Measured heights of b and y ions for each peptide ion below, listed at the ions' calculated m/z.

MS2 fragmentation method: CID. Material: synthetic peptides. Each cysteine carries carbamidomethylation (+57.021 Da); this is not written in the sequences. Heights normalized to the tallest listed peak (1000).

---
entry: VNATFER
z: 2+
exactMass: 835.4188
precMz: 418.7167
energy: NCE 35
mz_values: [175.119, 214.119, 276.642, 285.156, 304.162, 312.161, 369.182, 386.203, 451.230, 533.272, 552.278, 623.315, 662.314, 737.358]
intensity_values: [52, 473, 10, 205, 64, 16, 222, 109, 487, 12, 435, 1000, 18, 159]
ann: ["y1", "b2", "y4++", "b3", "y2", "y5++", "y6++", "b4", "y3", "b5", "y4", "y5", "b6", "y6"]

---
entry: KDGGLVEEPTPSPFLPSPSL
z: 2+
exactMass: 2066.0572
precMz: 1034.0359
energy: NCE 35
mz_values: [301.151, 316.187, 358.172, 403.219, 471.256, 500.271, 562.285, 570.325, 613.356, 654.328, 699.367, 727.862, 760.424, 784.404, 828.410, 832.930, 857.477, 876.446, 924.973, 925.463, 944.509, 968.489, 1026.510, 1041.562, 1123.563, 1142.609, 1210.595, 1239.662, 1307.648, 1368.705, 1454.716, 1497.747, 1567.800, 1596.816, 1664.853, 1709.900, 1751.885, 1766.921, 1823.943, 1848.938, 1935.970, 1938.969]
intensity_values: [1, 131, 7, 17, 15, 375, 1, 53, 84, 2, 96, 6, 2, 22, 269, 17, 166, 29, 15, 24, 12, 64, 11, 69, 7, 15, 194, 330, 5, 117, 133, 59, 1000, 20, 9, 3, 112, 2, 11, 1, 1, 1]
ann: ["b3", "y3", "b4", "y4", "b5", "y5", "b11++", "b6", "y6", "b13++", "b7", "b14++", "y7", "b15++", "b8", "b16++", "y8", "b17++", "b18++", "b9", "y9", "b19++", "b10", "y10", "b11", "y11", "b12", "y12", "b13", "y13", "b14", "y14", "b15", "y15", "b16", "y16", "b17", "y17", "y18", "b18", "b19", "y19"]

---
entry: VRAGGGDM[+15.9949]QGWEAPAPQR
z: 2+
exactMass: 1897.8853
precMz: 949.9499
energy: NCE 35
mz_values: [303.178, 384.235, 400.230, 441.257, 471.267, 473.214, 498.278, 566.254, 568.320, 570.283, 613.305, 639.357, 666.294, 701.314, 729.825, 750.338, 758.336, 760.341, 768.400, 822.365, 888.399, 954.479, 1011.501, 1131.500, 1139.559, 1260.543, 1286.595, 1331.580, 1401.622, 1428.632, 1458.643, 1499.670, 1515.665, 1572.686, 1596.722, 1643.723, 1724.781]
intensity_values: [6, 53, 71, 33, 58, 16, 43, 37, 169, 20, 1000, 611, 21, 36, 51, 19, 31, 56, 107, 37, 117, 8, 104, 24, 47, 299, 552, 110, 17, 10, 6, 77, 6, 13, 7, 21, 25]
ann: ["y2", "b4", "y3", "b5", "y4", "b10++", "b6", "b11++", "y5", "y10++", "b7", "y6", "b13++", "y12++", "y13++", "b15++", "y14++", "b8", "y7", "y16++", "b9", "y8", "y9", "b11", "y10", "b12", "y11", "b13", "y12", "b14", "y13", "b15", "y14", "y15", "b16", "y16", "b17"]

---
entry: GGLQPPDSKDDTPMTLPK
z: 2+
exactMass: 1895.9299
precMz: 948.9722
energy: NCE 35
mz_values: [356.193, 357.250, 453.246, 458.297, 498.243, 550.298, 555.757, 573.297, 589.338, 606.281, 616.813, 654.807, 665.325, 674.327, 686.391, 720.327, 722.853, 752.357, 770.851, 771.379, 787.438, 827.393, 835.409, 880.452, 891.951, 902.465, 920.461, 995.479, 1017.492, 1110.506, 1145.587, 1211.554, 1232.619, 1308.607, 1347.646, 1439.647, 1444.699, 1540.695, 1541.752, 1653.779, 1750.832]
intensity_values: [11, 8, 16, 15, 4, 1, 6, 9, 7, 5, 15, 2, 33, 23, 45, 5, 11, 21, 16, 1000, 103, 40, 13, 5, 14, 39, 11, 18, 43, 78, 27, 35, 99, 2, 14, 10, 43, 11, 191, 85, 5]
ann: ["b4", "y3", "b5", "y4", "b10++", "b6", "b11++", "y10++", "y5", "b12++", "y11++", "b13++", "b7", "y12++", "y6", "b14++", "y13++", "b8", "b15++", "y14++", "y7", "b16++", "y15++", "b9", "y16++", "y8", "y17++", "b10", "y9", "b11", "y10", "b12", "y11", "b13", "y12", "b14", "y13", "b15", "y14", "b16", "b17"]

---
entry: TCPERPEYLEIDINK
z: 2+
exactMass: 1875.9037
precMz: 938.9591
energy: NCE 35
mz_values: [261.156, 262.086, 359.138, 374.240, 422.742, 435.692, 488.181, 489.267, 504.274, 517.224, 602.351, 617.322, 638.287, 644.282, 694.829, 695.372, 731.393, 741.335, 752.343, 808.420, 808.885, 844.477, 865.906, 870.377, 888.435, 1007.541, 1033.441, 1136.583, 1146.525, 1233.636, 1275.567, 1388.651, 1389.737, 1503.678, 1518.780, 1615.833, 1616.762, 1730.805]
intensity_values: [3, 23, 13, 268, 19, 16, 51, 251, 20, 23, 291, 28, 154, 271, 64, 144, 178, 42, 244, 552, 552, 128, 95, 422, 92, 170, 207, 18, 355, 190, 780, 602, 391, 1000, 11, 142, 676, 162]
ann: ["y2", "b2", "b3", "y3", "y7++", "b7++", "b4", "y4", "y8++", "b8++", "y5", "y10++", "b10++", "b5", "b11++", "y11++", "y6", "b6", "b12++", "y13++", "b13++", "y7", "b14++", "b7", "y14++", "y8", "b8", "y9", "b9", "y10", "b10", "b11", "y11", "b12", "y12", "y13", "b13", "b14"]